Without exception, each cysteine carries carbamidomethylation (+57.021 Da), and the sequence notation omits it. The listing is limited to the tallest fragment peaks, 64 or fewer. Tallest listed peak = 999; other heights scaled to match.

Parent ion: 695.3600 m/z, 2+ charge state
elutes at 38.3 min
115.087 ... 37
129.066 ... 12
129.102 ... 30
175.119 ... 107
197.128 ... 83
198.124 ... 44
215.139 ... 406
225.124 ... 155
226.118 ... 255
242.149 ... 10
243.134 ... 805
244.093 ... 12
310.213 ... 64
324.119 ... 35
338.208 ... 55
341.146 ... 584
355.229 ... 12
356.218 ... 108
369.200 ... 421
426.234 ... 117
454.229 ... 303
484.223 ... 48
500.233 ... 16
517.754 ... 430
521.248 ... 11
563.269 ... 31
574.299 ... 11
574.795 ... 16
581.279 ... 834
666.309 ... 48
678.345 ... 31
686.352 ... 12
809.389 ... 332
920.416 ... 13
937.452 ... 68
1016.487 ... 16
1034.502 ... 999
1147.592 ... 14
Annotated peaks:
175.119 → y1
198.124 → internal PQ-CO
215.139 → a2
225.124 → b2-H2O
226.118 → internal PQ
243.134 → b2
244.093 → internal QD
338.208 → b3-H2O
341.146 → internal PQD
356.218 → b3
369.200 → y3
454.229 → internal IPQD
484.223 → y4
517.754 → y9^2
563.269 → y5-H2O
574.299 → y10^2
581.279 → y5
666.309 → internal PQDIPD
678.345 → b6-H2O
686.352 → prec-H2O^2
809.389 → y7
920.416 → y8-NH3
937.452 → y8
1016.487 → y9-H2O
1034.502 → y9
1147.592 → y10
Putative peptide: Q(deam)LIPQDIPDGHR 0.99
Formula: C60H96N18O20
Monoisotopic mass: 1388.7048 Da
Error: +0.4 ppm
Explained intensity: 93%
Cleavages seen: 8 of 11
Measured neutral mass: 1388.705 Da
Residues whose order the peaks leave open: Q1-L2, D6-I7, G10-H11

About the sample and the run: The analysed material came from Homo sapiens. Fragmentation = HCD.